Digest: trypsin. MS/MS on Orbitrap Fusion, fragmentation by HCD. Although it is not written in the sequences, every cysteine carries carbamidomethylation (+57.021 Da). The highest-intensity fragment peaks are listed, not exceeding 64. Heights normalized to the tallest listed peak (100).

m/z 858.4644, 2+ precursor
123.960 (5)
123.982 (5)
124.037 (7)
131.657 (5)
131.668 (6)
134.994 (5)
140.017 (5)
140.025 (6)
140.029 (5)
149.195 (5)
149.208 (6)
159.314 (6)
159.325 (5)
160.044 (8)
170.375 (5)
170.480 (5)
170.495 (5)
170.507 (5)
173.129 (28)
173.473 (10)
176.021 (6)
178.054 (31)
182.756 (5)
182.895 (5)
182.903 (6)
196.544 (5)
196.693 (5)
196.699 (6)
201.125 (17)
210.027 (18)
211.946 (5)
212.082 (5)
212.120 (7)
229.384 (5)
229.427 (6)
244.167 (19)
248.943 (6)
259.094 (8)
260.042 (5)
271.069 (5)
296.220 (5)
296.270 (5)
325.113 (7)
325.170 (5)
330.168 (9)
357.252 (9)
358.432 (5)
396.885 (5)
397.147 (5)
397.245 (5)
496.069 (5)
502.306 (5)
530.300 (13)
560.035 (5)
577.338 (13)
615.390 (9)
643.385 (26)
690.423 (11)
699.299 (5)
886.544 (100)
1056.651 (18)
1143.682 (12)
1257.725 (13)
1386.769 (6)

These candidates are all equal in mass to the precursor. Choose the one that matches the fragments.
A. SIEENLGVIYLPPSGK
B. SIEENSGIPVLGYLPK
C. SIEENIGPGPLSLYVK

B.

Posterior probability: 0.99
Fragment annotation:
* 886.544 = y8
* 173.129 = a2
* 643.385 = internal PVLGYL
* 244.167 = y2
* 1056.651 = y10
* 201.125 = b2
* 530.300 = internal PVLGY
* 1257.725 = y12
* 577.338 = y5
* 1143.682 = y11
* 690.423 = y6
* 357.252 = y3
* 330.168 = b3
* 259.094 = internal EE
* 1386.769 = y13
* 502.306 = y4-H2O
* 699.299 = b7-H2O